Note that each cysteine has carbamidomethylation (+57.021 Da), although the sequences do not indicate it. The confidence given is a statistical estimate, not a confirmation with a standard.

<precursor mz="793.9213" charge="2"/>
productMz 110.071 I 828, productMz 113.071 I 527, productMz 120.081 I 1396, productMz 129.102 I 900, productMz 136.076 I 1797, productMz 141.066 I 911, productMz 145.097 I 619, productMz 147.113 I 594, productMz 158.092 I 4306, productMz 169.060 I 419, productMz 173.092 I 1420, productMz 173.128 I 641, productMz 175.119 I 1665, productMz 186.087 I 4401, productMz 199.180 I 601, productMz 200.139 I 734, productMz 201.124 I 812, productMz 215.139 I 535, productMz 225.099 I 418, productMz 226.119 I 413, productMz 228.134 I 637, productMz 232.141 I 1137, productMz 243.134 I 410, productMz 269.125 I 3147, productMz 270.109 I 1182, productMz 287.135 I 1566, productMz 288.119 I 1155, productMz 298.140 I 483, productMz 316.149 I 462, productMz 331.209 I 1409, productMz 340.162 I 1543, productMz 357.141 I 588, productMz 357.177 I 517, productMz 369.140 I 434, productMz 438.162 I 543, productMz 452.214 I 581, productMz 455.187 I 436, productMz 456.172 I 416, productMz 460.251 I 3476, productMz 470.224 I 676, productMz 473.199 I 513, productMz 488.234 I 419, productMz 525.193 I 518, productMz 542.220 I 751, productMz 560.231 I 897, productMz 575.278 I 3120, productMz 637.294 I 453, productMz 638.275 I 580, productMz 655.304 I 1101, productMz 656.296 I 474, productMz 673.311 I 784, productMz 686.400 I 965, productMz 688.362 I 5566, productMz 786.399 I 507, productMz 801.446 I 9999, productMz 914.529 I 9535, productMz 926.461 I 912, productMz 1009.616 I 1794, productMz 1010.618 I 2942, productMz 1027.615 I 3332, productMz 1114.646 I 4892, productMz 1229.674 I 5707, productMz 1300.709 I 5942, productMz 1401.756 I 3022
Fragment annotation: y1+ (175.119) | y2+ (232.141) | y3+ (331.209) | y4+ (460.251) | y5+ (575.278) | y6+ (688.362) | y7+ (801.446) | y8+ (914.529) | y9+ (1027.615) | y10+ (1114.646) | y11+ (1229.674) | y12+ (1300.709) | y13+ (1401.756) | b2+ (186.087) | b3+ (287.135) | b5+ (473.199) | b6+ (560.231) | b7+ (673.311) | b8+ (786.399) | b2-NH3+ (169.060) | b3-H2O+ (269.125) | b3-NH3+ (270.109) | b4-H2O+ (340.162) | b5-H2O+ (455.187) | b5-NH3+ (456.172) | b6-H2O+ (542.220) | b7-H2O+ (655.304) | a2+ (158.092) | AT-CO internal (145.097) | AT internal (173.092) | SL-CO internal (173.128) | SL internal (201.124) | TAD internal (288.119) | DSL-H2O internal (298.140) | DSL internal (316.149)
Proposed peptides:
1. NATADSLIILDEVGR: high
Modified residues: none | Formula: C67H115N19O25 | Calculated mass: 1585.8312 Da | Intensity explained: 79% | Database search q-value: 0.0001

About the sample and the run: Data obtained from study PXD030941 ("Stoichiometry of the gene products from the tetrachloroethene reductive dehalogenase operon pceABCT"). The sample originates from Dehalobacter restrictus. Protein cleavage by trypsin. Fragment spectra were generated by HCD and measured on Orbitrap Exploris 480.